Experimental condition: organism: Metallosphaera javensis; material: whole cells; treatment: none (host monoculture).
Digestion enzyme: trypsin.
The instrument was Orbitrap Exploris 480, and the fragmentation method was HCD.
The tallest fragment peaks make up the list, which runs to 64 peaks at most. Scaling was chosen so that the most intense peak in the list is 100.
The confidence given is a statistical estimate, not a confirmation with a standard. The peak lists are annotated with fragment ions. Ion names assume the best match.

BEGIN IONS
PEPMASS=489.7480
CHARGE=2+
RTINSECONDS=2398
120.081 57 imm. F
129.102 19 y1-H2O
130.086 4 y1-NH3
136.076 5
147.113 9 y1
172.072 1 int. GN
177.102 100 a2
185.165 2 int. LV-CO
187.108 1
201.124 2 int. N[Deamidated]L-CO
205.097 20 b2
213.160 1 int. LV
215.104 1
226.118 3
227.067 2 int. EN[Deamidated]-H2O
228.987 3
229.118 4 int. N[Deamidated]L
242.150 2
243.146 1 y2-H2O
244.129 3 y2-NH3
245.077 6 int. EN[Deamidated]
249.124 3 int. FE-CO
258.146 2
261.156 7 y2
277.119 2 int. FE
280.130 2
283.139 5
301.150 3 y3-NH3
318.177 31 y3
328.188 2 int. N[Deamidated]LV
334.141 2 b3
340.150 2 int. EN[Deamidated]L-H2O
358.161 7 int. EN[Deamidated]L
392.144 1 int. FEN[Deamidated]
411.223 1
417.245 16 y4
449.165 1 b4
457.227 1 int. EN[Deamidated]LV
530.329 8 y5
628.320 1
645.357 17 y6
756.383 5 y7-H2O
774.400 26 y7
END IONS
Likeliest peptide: GFEN[Deamidated]LVGNK
Posterior probability: 0.99
Modifications: deamidation on N4
Molecular formula: C43H67N11O15
Monoisotopic mass: 977.4818 Da
Precursor mass error: -0.4 ppm
Share of listed intensity explained: 93%
Bonds covered: 7 of 8
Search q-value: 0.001
Precursor neutral mass: 977.481 Da
Order taken from the database: G1-F2